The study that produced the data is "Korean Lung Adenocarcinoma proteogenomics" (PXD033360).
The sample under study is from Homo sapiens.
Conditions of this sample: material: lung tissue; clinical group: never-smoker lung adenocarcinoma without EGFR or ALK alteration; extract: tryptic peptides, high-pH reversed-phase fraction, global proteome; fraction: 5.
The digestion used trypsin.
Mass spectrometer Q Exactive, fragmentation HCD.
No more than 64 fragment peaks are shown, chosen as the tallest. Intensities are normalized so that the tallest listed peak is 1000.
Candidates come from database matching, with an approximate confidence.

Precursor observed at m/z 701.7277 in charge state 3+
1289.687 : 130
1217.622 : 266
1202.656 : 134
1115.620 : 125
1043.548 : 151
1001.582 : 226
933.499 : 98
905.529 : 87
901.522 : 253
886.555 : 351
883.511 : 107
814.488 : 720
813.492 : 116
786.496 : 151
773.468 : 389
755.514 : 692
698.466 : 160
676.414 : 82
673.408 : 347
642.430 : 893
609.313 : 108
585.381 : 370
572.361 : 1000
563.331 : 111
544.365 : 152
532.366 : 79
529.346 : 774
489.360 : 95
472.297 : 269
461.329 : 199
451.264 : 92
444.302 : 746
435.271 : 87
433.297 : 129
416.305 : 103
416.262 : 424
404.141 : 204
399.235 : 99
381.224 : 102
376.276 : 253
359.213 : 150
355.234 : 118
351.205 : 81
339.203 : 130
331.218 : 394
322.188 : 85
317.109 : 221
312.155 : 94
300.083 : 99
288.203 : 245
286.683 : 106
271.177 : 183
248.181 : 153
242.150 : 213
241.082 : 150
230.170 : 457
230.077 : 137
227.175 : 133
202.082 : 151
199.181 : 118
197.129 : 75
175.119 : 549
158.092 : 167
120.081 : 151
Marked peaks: y1 +R = 175.119, y2 +L = 288.203, y3 +Q = 416.262, y4 +L = 529.346, y5 +L = 642.430, y6 +L = 755.514, y7 +M = 886.555, y8 +D = 1001.582, y9 +N = 1115.620, y10 +S = 1202.656, y11 +S = 1289.687, b1 +[+229.1629]-T = 331.218, b2 +L = 444.302, b3 +Q = 572.361, b5 +EL = 814.488, b6 +S = 901.522, b9 +SND = 1217.622, y1-17 = 158.092, y2-17 = 271.177, y3-17 = 399.235, y7-17^2+ = 435.271, b6-18 = 883.511, a2 = 416.305, a3 = 544.365, a5 = 786.496, int(LL-28) = 199.181, int(SN) = 202.082, int(LL) = 227.175, int(ND) = 230.077, int(LQ) = 242.150, int(SND) = 317.109, int(LLQ) = 355.234, int(SSND) = 404.141, tag ion = 230.170
Ranked matches:
* [+229.1629]-TLQELSSNDMLLLQLR (almost certain)
Mods: a TMT 6/10/11-plex tag on the N-terminus
Molecular formula: C88[13C]4H160N23[15N]O29S
Theoretical neutral mass: 2102.1608 Da
Share of listed intensity explained: 70%
Bond coverage: 14 of 15
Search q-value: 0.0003
Source protein: ARL14 effector protein (ARL14EP, Q8N8R7)
Residues: 30-45
Taxon: Homo sapiens